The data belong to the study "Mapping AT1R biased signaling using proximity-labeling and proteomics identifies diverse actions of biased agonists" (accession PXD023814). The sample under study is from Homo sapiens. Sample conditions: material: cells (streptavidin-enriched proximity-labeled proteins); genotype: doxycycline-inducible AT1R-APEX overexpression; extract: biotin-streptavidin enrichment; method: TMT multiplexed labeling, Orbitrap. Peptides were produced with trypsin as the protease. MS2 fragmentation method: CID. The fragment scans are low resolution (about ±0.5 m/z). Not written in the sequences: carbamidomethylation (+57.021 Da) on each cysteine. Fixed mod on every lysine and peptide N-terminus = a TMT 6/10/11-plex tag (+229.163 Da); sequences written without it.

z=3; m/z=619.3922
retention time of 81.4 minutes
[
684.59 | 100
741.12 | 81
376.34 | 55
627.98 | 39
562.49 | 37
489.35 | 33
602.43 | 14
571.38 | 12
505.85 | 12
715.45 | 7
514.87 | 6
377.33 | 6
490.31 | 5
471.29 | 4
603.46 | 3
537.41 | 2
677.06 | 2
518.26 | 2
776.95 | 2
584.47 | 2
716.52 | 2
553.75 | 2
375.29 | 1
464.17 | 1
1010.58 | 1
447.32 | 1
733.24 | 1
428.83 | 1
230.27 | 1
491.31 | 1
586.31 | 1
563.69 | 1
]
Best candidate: AVNNVEATLLLLK (confidence 0.90)
Mods: only the fixed ones; Chemical formula: C79[13C]8H152N18[15N]2O23; Monoisotopic mass: 1855.1548 Da; Precursor error: -0.0 ppm; Intensity explained: 95%; Bond coverage: 5 of 12; Source protein: Neurogenic locus notch homolog protein 2 (NOTCH2, Q04721); Protein's organism: Homo sapiens; Specificity: one end was not made by the enzyme
Annotation: y1 at 376.34; y1 M+1 at 377.33; y2-H2O at 471.29; y2 at 489.35; y2 M+1 at 490.31; b8-H2O(2+) at 505.85; b8(2+) at 514.87; b9-H2O(2+) at 562.49; b9(2+) at 571.38; y3 at 602.43; y3 M+1 at 603.46; b10(2+) at 627.98; b11(2+) at 684.59; y4 at 715.45; y4 M+1 at 716.52; b12(2+) at 741.12